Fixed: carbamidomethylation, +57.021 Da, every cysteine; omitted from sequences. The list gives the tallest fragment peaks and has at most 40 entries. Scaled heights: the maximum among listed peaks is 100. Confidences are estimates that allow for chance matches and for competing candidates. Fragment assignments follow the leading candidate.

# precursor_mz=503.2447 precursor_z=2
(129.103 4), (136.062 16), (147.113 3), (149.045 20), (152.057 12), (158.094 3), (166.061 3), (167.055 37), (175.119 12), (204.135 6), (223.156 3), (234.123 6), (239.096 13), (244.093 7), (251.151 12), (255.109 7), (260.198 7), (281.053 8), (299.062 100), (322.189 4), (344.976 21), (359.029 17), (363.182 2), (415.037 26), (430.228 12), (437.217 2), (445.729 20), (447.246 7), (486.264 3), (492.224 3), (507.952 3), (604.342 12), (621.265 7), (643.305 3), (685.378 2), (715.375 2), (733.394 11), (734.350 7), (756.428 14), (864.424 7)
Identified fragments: 175.119 = y1 +R | 363.182 = y3 +MG | 492.224 = y4 +E | 621.265 = y5 +E | 734.350 = y6 +I | 445.729 = y7^2 +R | 643.305 = b5 | 158.094 = y1-NH3 | 437.217 = y7-NH3^2 | 255.109 = b2-NH3
Interpretation: DRIEEMGR
Assignment confidence: high
Error: +3.9 ppm
Explained intensity: 14%
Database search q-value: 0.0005
Protein: Heparinase II/III-like C-terminal domain-containing protein (BruAb1_1795, Q57B72)
Species: Brucella abortus

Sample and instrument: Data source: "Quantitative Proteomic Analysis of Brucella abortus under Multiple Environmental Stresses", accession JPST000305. The sample was taken from Brucella abortus. Cells were washed, sonicated in lysis buffer, then proteins were reduced, alkylated and trypsin-digested in solution. Nano-LC C18, 195 min gradient, Q Exactive HF, data-dependent top-15 HCD, label-free quantification with Proteome Discoverer/SEQUEST. Proteins were proteolysed with trypsin.